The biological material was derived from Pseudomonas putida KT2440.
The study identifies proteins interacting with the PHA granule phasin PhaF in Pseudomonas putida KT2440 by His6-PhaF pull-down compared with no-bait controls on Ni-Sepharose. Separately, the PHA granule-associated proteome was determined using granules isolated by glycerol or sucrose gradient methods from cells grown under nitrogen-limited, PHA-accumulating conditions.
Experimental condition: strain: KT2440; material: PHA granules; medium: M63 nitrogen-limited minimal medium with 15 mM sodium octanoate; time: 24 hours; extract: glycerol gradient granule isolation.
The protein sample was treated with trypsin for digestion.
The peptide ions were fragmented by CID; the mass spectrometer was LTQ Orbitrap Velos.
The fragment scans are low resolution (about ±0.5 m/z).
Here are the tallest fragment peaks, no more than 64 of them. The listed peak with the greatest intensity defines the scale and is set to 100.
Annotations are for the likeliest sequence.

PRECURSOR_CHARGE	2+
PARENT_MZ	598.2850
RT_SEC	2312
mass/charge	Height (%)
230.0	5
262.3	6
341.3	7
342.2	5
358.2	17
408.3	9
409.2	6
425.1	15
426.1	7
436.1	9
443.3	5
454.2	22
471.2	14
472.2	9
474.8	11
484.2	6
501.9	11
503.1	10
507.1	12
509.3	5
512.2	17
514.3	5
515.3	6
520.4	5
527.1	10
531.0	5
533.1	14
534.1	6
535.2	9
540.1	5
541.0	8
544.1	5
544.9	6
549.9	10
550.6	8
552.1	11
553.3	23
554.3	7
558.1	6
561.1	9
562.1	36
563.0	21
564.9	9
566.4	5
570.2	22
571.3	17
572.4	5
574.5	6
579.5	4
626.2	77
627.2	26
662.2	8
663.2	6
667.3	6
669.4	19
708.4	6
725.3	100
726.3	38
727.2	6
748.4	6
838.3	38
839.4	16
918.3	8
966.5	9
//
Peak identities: 230.0 [b3], 358.2 [b4], 425.1 [y3], 454.2 [b5-NH3], 471.2 [b5], 512.2 [y4], 541.0 [y10 2+], 553.3 [b6-NH3], 554.3 [b6-NH3 13C], 570.2 [b6], 626.2 [y5], 627.2 [y5 13C], 667.3 [b7-NH3], 708.4 [y6-NH3], 725.3 [y6], 726.3 [y6 13C], 838.3 [y7], 839.4 [y7 13C], 966.5 [y8]
Candidate: N(deam)GGQIVNSYSR (strong)
Precursor error: -6.2 ppm; Bond coverage: 7 of 10; Protein: Gamma-glutamylputrescine oxidase (puuB, Q88K44); Protein's organism: Pseudomonas putida; Observed mass: 1194.555 Da